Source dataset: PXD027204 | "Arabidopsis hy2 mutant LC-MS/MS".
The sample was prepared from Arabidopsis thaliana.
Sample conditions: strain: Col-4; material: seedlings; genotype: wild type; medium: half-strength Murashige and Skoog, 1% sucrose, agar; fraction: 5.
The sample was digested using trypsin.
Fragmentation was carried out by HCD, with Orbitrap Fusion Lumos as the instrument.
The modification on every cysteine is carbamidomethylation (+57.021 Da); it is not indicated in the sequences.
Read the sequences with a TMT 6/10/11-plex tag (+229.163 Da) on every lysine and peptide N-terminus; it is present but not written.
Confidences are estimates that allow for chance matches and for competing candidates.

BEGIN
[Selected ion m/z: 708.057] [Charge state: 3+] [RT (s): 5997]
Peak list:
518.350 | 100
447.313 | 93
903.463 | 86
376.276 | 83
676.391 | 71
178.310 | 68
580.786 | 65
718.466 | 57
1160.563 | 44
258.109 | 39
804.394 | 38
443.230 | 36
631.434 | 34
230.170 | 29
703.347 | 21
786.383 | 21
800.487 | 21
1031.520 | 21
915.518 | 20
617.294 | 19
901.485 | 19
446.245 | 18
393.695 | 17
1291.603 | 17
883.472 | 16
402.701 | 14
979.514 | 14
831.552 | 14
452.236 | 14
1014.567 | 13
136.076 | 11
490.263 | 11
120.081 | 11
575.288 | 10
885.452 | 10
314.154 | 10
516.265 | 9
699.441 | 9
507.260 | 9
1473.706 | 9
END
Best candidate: TN[Deamidated]EQTVQEMLSLAAK - confident
Matched intensity: 61%
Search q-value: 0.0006
Measured neutral mass: 2121.149 Da
Residues the ladder does not order: T1-N2
Explained peaks: 230.170: tag ion | 258.109: internal-EQ | 376.276: y1 | 446.245: b2 | 447.313: y2 | 518.350: y3 | 575.288: b3 | 631.434: y4 | 703.347: b4 | 718.466: y5 | 786.383: b5-H2O | 804.394: b5 | 831.552: y6 | 885.452: b6-H2O | 903.463: b6 | 1031.520: b7 | 1160.563: b8 | 1291.603: b9 | 1473.706: b11-H2O